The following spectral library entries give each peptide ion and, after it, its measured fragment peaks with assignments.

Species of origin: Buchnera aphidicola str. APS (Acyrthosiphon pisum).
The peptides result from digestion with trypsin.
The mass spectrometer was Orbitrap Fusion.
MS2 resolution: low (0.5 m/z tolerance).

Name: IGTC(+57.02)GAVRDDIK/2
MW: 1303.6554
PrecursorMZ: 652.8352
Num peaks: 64
120.10 28
129.10 97 y1-H2O
130.05 52
136.09 40
147.17 71 y1
169.14 25
171.12 26 b2
173.21 25
175.21 42
187.18 28
199.19 18
201.22 19
216.21 18
226.13 17
228.25 18
231.09 18
258.22 19
260.18 89 y2
262.23 18
272.23 23 b3
276.21 18
360.26 28
371.22 24
375.28 23 y3
389.24 20
390.36 27
400.36 17
446.29 18
452.08 23
471.86 19
477.25 25
500.31 20
506.21 19
513.31 19
514.28 18
516.92 47
517.71 22
537.39 17
541.80 22
550.36 18
554.44 17
555.53 17
567.99 31 y10²⁺
585.42 26
596.51 28 y11²⁺
600.51 27
617.66 36
634.49 26
635.38 27
644.01 31 p-H2O²⁺
669.42 18
719.25 17
739.52 18
774.37 23
873.59 49 y8
875.52 18
877.57 21
902.55 17
918.64 21
932.48 30
1033.58 27 y9
1045.57 100 b10
1046.60 26 b10 isotope
1191.70 32 y11
Confidence in the match: 99%